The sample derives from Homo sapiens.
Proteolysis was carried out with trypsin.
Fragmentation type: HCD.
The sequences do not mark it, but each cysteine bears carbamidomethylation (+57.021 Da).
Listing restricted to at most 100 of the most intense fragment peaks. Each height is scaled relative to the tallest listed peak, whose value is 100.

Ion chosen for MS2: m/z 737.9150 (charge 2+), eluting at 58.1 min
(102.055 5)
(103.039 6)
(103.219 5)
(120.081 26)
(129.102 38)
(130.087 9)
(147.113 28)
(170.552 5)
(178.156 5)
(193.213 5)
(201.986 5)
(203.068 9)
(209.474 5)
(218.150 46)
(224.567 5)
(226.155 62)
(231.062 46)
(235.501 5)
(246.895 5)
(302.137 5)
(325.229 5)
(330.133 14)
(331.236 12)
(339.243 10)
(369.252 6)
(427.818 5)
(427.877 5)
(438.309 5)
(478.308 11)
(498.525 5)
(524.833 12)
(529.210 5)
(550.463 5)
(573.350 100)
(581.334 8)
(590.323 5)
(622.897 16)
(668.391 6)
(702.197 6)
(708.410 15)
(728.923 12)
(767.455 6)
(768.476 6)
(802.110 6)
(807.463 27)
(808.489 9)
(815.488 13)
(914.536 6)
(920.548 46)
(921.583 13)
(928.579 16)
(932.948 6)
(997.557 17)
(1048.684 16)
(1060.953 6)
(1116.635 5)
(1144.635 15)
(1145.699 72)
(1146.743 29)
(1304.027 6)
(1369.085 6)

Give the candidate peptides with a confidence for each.
DDVPKLVTEFLAK
Match confidence: 99%

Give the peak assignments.
147.113,y1 +K
218.150,y2 +A
331.236,y3 +L
478.308,y4 +F
807.463,y7 +VTE
920.548,y8 +L
524.833,y9++ +K
1145.699,y10 +P
573.350,y10++
231.062,b2 +DD
330.133,b3 +V
129.102,y1-H2O
130.087,y1-NH3
590.323,y5-NH3
203.068,a2
302.137,a3
226.155,int. PK
438.309,int. VPKL
102.055,imm. E
120.081,imm. F

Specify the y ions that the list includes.
y1, y2, y3, y4, y7, y8, y9 and y10.

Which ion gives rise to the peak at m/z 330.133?
m/z 330.133 is b3: the first 3 residues (DDV), charge 1+.